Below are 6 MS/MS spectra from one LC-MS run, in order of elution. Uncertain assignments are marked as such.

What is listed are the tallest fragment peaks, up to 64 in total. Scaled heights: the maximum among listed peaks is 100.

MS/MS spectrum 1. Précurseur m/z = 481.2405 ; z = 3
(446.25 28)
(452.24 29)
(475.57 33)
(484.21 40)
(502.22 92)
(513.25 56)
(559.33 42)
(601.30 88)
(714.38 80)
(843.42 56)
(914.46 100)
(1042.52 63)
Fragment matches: 502.22 y3 | 714.38 y5 | 843.42 y6 | 914.46 y7 | 1042.52 y8 | 484.21 y3-H2O | 513.25 y8-NH3²⁺ | 475.57 prec-NH3³⁺
Peptide candidates:
* WNVQAEIVH[+15.9949]C[+71.0371]R (low, 40%)
* something else (low, 60%)
Precursor neutral mass: 1440.700 Da

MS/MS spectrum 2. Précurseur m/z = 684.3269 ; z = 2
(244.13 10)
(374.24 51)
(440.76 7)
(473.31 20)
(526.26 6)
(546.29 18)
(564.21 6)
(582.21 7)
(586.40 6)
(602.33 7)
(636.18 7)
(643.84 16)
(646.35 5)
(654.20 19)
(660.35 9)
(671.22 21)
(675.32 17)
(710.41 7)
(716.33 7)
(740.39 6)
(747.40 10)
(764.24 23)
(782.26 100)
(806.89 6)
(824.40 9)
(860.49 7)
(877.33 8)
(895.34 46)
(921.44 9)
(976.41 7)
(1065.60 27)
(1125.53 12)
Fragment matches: 374.24 y3 | 473.31 y4 | 586.40 y5 | 654.20 b6 | 782.26 b7 | 895.34 b8 | 636.18 b6-H2O | 764.24 b7-H2O | 877.33 b8-H2O | 976.41 b9-H2O | 675.32 prec-H2O²⁺
Peptide candidates:
* DANVDDQIVLNK with an aluminium ion in place of three protons (+23.958 Da) (unlocalised) (low, 40%)
* something else (low, 60%)
Precursor neutral mass: 1366.639 Da

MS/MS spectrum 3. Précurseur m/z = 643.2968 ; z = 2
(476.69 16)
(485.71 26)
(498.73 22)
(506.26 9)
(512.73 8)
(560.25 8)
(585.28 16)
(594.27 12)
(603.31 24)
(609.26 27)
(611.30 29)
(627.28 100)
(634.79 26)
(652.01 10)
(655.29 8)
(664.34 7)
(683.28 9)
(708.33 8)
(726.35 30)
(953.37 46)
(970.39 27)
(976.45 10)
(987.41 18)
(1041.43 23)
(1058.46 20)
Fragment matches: none made
Peptide candidates: unidentified
Precursor neutral mass: 1284.579 Da

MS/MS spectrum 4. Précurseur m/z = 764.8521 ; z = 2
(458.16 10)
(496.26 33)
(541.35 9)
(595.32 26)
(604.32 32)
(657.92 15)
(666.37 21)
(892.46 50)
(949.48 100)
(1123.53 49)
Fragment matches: 496.26 y3 | 595.32 y4 | 666.37 y5 | 892.46 y7 | 949.48 y8 | 1123.53 y9
Peptide candidates:
* YGANC[+71.0371]GPEAVW[+15.9949]FK (low, 40%)
* something else (low, 60%)
Precursor neutral mass: 1527.690 Da

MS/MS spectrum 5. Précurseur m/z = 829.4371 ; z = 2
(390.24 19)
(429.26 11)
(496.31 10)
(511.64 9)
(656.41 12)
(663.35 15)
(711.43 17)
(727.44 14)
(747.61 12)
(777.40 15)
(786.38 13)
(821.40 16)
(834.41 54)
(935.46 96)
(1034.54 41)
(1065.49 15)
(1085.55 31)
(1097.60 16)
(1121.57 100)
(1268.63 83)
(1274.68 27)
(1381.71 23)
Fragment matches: 663.35 y5 | 777.40 y6 | 834.41 y7 | 935.46 y8 | 1034.54 y9 | 1121.57 y10 | 1268.63 y11 | 1381.71 y12 | 390.24 b3
Peptide candidates:
* LYLFSVTGNGLQW[+31.9898]K (fairly high, 85%)
* something else (very low, 15%)
Monoisotopic mass: 1656.8512 Da
Mass error: +5.1 ppm
Precursor neutral mass: 1656.860 Da

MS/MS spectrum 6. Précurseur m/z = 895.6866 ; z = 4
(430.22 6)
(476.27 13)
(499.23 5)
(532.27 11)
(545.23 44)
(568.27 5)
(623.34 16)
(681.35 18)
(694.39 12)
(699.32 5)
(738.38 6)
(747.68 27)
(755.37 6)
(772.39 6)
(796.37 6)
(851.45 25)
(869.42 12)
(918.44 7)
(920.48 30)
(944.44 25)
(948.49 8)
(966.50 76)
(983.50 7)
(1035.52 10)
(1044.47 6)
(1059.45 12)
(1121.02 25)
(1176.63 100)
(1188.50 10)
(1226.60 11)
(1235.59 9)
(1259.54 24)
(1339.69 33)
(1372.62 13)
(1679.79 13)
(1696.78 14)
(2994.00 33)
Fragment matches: 476.27 y4 | 623.34 y5 | 694.39 y6 | 920.48 y8 | 1059.45 y9 | 1188.50 y10 | 1259.54 y11 | 1372.62 y12 | 1696.78 y15 | 1121.02 y21²⁺ | 681.35 b8 | 738.38 b9 | 851.45 b10 | 966.50 b11 | 1176.63 b13 | 1339.69 b14 | 1679.79 y15-NH3 | 948.49 b11-H2O
Peptide candidates:
* IGGGPLGEGLDPLYPGGAFDPLNLAEDPEAFSELK and an aluminium ion in place of three protons (+23.958 Da), position not fixed by the fragments (low, 40%)
* something else (low, 60%)
Precursor neutral mass: 3578.717 Da

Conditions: The sample originates from Arabidopsis thaliana. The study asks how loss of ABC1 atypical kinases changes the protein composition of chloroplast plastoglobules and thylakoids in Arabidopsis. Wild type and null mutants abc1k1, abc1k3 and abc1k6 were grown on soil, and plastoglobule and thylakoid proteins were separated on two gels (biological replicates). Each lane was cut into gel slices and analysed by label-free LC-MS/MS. Recorded for this sample: strain: Col-0; time: 2.5 weeks growth; medium: soil, 16 hour photoperiod. Proteolysis: trypsin. Instrument | Q Exactive.